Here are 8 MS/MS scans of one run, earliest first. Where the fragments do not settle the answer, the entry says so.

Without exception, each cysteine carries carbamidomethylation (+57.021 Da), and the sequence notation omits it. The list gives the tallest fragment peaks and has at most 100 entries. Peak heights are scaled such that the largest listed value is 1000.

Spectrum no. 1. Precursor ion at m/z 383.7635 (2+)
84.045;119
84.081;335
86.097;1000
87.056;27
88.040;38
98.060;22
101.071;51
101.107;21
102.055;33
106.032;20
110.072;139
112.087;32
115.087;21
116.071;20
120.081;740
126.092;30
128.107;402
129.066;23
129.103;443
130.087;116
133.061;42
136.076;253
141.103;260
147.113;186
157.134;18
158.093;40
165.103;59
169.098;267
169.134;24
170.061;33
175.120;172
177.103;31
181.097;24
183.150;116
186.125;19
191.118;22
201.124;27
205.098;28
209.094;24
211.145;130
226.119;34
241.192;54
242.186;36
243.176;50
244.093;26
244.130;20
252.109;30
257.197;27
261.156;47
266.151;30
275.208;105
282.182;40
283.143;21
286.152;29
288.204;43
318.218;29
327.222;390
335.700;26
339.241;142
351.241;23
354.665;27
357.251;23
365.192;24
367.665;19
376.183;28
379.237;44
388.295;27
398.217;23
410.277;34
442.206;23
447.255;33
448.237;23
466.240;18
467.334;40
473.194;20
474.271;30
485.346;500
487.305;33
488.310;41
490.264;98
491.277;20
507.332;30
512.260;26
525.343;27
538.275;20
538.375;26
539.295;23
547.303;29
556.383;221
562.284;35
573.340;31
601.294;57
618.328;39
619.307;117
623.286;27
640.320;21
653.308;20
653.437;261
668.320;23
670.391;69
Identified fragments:
imm L/I 86.097
y4 485.346
y1-H2O 129.103
y6²⁺ 327.222
imm K-NH3 84.081
y6 653.437
y5 556.383
y1 147.113
PLK internal 339.241
b2 211.145
y1-NH3 130.087
a2 183.150
y2 275.208
y4²⁺ 243.176
b4 379.237
b3 282.182
y4-H2O 467.334
APLK internal 410.277
PAP internal 266.151
PAPLK internal 507.332
y3 388.295
y2-H2O 257.197
a4 351.241
imm K 101.107
Potential peptides:
1) LPAPLKK - 0.95
Precursor mass error: +1.5 ppm
Share of listed intensity explained: 49%
Protein's organism: Bombyx mori

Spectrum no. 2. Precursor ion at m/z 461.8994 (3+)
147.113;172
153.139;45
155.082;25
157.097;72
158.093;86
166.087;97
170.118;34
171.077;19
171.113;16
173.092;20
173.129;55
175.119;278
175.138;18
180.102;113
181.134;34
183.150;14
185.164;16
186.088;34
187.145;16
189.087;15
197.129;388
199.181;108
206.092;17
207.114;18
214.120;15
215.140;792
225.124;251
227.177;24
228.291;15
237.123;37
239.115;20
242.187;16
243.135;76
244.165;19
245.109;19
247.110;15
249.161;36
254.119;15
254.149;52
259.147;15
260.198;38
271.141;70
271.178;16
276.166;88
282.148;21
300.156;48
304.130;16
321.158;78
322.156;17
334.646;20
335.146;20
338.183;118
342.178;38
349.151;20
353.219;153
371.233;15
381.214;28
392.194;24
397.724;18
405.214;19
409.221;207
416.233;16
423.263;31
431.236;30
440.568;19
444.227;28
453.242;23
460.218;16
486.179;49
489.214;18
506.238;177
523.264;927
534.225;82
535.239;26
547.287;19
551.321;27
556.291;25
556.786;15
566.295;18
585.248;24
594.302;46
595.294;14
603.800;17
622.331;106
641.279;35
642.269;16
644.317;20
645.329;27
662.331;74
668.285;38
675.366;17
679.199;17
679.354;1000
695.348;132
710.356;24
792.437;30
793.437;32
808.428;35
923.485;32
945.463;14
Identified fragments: none
Potential peptides: unassigned
Part of the spectrum fits: ELGVNAYR/2 at m/z 461.25, with y1 175.119, b2 243.135, b3 300.156, y2 338.183, y3 409.221, y4 523.264, y5 622.331, y6 679.354, y7 792.437

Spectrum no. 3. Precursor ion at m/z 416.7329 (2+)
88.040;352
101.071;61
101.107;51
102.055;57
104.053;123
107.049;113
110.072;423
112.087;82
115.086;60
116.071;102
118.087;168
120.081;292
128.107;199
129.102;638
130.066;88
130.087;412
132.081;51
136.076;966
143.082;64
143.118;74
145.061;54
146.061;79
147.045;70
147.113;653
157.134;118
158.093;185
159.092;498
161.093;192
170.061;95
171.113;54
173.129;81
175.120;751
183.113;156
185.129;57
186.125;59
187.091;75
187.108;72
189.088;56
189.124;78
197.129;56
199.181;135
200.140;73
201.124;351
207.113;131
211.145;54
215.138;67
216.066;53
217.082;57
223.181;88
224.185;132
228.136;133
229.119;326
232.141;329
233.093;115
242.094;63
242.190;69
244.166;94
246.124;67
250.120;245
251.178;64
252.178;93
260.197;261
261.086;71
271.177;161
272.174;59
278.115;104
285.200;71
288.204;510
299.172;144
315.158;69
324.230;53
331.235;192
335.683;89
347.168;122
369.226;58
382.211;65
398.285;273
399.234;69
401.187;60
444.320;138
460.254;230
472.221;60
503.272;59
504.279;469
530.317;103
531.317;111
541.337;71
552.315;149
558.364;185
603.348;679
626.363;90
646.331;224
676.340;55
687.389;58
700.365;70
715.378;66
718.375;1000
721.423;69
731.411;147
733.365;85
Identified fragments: none
Potential peptides: unassigned

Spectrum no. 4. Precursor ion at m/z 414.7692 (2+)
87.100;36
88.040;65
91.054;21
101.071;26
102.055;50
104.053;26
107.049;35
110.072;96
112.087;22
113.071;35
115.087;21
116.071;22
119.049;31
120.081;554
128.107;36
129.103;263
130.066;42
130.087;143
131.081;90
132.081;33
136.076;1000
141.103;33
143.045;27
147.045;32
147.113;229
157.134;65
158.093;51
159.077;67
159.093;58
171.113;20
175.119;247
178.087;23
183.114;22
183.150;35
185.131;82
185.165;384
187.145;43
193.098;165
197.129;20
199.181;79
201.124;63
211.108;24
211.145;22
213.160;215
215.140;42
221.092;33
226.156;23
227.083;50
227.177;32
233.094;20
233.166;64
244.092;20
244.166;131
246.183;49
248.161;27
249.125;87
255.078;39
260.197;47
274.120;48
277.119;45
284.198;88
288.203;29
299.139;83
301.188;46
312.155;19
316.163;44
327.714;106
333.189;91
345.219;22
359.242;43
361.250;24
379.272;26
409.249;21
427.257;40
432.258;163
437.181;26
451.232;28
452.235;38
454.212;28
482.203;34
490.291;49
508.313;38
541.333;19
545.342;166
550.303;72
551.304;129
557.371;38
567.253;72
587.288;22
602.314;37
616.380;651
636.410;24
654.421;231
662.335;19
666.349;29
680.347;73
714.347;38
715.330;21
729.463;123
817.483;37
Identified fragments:
y6 616.380
a2 185.165
y1 175.119
b7 654.421
b2 213.160
y5 545.342
y4 432.258
y7 729.463
y3 333.189
b3 284.198
y1-NH3 158.093
y3-NH3 316.163
b4-H2O 379.272
b7-H2O 636.410
imm R-NH3 112.087
Potential peptides:
1) VLALVGTR - 0.95
Precursor mass error: +1.2 ppm
Share of listed intensity explained: 30%

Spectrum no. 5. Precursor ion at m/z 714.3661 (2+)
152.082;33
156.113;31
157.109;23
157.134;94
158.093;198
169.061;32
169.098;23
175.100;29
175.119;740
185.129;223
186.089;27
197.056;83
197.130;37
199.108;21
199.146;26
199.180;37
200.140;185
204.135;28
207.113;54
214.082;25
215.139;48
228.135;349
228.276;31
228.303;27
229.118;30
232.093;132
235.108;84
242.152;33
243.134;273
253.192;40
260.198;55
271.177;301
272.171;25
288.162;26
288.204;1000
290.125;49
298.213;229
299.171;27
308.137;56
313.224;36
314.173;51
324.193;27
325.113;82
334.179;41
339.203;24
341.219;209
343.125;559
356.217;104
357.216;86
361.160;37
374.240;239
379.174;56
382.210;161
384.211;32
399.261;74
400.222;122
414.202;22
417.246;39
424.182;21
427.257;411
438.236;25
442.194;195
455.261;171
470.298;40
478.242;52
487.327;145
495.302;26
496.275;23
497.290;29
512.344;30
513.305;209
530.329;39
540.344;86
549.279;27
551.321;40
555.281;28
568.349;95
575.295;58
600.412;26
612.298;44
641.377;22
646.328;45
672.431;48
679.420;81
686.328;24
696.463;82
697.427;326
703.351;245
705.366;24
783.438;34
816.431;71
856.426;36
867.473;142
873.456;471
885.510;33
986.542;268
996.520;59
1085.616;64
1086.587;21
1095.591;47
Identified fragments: none
Potential peptides: not identified

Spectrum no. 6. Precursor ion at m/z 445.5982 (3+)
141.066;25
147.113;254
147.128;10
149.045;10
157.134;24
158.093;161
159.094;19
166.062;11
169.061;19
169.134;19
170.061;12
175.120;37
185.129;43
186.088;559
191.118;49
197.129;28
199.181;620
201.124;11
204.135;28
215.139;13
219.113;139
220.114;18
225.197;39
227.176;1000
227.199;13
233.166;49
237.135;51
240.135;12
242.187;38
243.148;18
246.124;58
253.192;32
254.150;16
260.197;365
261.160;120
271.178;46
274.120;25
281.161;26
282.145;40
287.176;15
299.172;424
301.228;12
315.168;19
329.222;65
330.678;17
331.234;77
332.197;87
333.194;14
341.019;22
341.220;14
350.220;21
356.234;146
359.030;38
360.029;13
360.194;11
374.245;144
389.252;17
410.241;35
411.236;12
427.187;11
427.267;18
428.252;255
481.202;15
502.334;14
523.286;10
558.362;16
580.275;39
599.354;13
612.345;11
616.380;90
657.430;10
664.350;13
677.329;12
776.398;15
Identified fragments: none
Potential peptides: unidentified

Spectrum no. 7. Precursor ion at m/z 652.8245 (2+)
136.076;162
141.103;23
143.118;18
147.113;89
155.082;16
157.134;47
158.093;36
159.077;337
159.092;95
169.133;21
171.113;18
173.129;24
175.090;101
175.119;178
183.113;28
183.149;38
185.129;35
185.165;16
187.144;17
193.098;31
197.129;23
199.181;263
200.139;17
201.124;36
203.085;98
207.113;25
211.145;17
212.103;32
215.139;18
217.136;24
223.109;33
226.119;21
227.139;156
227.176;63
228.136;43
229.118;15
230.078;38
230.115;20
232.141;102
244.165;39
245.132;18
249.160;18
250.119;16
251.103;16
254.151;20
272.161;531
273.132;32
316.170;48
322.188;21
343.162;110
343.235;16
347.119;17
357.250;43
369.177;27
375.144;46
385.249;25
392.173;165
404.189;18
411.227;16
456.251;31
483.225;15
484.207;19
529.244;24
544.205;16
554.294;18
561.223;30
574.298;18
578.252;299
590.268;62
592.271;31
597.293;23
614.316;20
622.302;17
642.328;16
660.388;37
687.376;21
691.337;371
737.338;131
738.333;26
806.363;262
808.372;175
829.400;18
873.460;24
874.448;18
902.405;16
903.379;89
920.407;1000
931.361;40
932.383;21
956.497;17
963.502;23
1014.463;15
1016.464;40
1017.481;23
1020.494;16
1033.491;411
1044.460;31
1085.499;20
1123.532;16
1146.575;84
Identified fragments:
y7 920.407
b3 272.161
y8 1033.491
y5 691.337
b2 159.077
y4 578.252
LI-CO internal 199.181
y6 806.363
y1 175.119
y3 392.173
IND internal 343.162
y2 232.141
imm W 159.092
y7-NH3 903.379
y9 1146.575
LI internal 227.176
AL-CO internal 157.134
y3-NH3 375.144
a4 357.250
IN internal 228.136
y8-NH3 1016.464
a3 244.165
ND internal 230.078
DL-CO internal 201.124
y1-NH3 158.093
AL internal 185.129
y4-NH3 561.223
b4 385.249
NDLW internal 529.244
b6-NH3 597.293
b6 614.316
b3-H2O 254.151
WC internal 347.119
IN-CO internal 200.139
DL internal 229.118
Potential peptides:
1) SALINDLWCGR - 0.90
Precursor mass error: +0.1 ppm
Share of listed intensity explained: 69%

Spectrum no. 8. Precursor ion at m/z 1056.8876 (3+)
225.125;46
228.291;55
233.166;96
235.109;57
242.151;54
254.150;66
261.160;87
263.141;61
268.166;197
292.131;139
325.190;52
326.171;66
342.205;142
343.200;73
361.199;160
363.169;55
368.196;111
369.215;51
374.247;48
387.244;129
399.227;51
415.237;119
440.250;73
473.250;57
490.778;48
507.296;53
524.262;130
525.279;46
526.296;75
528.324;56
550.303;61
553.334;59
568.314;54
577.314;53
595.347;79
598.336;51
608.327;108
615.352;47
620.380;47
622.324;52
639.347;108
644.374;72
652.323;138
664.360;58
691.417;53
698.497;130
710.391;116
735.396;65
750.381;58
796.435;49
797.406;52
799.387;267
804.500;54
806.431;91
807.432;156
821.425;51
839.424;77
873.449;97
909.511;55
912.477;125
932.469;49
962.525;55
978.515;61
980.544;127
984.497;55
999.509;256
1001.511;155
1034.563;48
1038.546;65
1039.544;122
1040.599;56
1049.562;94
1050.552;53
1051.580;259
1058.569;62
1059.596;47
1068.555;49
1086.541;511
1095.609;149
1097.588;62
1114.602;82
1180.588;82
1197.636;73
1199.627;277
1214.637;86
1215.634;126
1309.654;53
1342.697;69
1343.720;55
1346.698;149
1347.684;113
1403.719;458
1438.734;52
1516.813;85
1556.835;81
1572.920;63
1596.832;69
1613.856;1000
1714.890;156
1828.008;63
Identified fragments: none
Potential peptides: unidentified

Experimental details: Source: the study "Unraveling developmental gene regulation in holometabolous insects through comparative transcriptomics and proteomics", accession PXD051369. Source species: Bombyx mori. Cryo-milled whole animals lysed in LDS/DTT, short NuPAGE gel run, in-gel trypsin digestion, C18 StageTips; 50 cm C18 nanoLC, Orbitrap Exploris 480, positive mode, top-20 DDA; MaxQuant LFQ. Conditions of this sample: material: whole animal; time: pupa, day 3 post-pupation; stage: pupa. Digested with trypsin. Mass spectrometer Orbitrap Exploris 480, fragmentation HCD.